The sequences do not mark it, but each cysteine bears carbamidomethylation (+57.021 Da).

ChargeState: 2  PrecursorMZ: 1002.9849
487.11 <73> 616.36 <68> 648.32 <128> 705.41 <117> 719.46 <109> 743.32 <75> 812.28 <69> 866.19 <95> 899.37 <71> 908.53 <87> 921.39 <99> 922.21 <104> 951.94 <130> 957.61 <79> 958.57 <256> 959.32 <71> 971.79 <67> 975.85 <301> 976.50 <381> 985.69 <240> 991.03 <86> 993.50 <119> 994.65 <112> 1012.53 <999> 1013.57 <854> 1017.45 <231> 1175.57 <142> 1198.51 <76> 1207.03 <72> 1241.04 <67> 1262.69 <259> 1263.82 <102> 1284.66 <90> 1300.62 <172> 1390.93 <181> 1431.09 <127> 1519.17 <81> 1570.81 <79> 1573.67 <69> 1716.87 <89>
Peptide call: TDAQAQQSYPPLGASSLDR
Confidence in the match: fairly high, 90%
Modified residues: none; Mass error: +0.2 ppm; Share of listed intensity explained: 40%; Species: Ceratopteris richardii
Peaks accounted for: 487.11 b5 | 648.32 y6 | 705.41 y7 | 743.32 b7 | 812.28 b8-18 | 976.50 b9-17 | 993.50 b9 | 1012.53 y10 | 1175.57 y11 | 1262.69 y12 | 1263.82 y12 13C | 1300.62 b12

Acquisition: In terms of species, the sample is from Ceratopteris richardii. Conditions of this sample: run type: fraction series; material: frond extract; extract: native extract, size exclusion chromatography. The enzyme used for digestion was trypsin. Instrument = Orbitrap Fusion. Fragments were measured at unit resolution, so match them within 0.5 m/z.